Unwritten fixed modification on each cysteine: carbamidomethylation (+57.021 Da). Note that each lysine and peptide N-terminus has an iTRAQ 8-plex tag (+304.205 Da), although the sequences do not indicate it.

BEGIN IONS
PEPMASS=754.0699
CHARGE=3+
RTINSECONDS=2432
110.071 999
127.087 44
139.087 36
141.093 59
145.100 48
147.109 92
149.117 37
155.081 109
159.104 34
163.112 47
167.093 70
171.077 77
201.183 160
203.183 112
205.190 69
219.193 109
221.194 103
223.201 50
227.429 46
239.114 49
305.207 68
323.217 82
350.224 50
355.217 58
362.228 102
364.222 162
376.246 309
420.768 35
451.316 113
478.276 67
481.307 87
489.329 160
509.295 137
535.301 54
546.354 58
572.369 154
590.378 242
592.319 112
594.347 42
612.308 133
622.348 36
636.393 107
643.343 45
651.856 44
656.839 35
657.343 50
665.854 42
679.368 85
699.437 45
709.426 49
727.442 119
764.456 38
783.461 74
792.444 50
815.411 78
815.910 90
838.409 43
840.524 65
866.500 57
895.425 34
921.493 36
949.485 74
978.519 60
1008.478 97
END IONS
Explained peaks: immonium H 110.071 | int TH 239.114 | b(4)-H2O++ 355.217 | b(4)++ 364.222 | b(1)+ 376.246 | b(5)++ 420.768 | y(1)+ 451.316 | b(6)++ 478.276 | b(2)+ 489.329 | b(7)++ 535.301 | b(3)-H2O+ 572.369 | b(3)+ 590.378 | b(8)++ 592.319 | y(3)+ 636.393 | b(9)-H2O++ 656.839 | b(9)-NH3++ 657.343 | b(9)++ 665.854 | a(4)+ 699.437 | b(4)-H2O+ 709.426 | b(4)+ 727.442 | y(4)+ 783.461 | b(5)+ 840.524 | y(5)-CH4SO+ 866.500
Top candidate: AITHLN[+0.9840]NNFM[+15.9949]FGQK
Chance of being right: 85%
Next best: AITHLNN[+0.9840]NFM[+15.9949]FGQK, 10%
Mods: deamidation on N6 and oxidation on M10
Error: -2.3 ppm
Matched intensity: 52%
Bonds covered: 12 of 13
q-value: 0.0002

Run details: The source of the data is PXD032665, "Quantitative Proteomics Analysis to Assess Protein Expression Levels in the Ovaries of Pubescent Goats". Sample origin: Capra hircus. Sample details: strain: Anhui white goat; material: ovary; itraq mix: prepubertal and pubertal ovaries. Protein digestion was performed with trypsin. Mass spectrometer used: Q Exactive HF.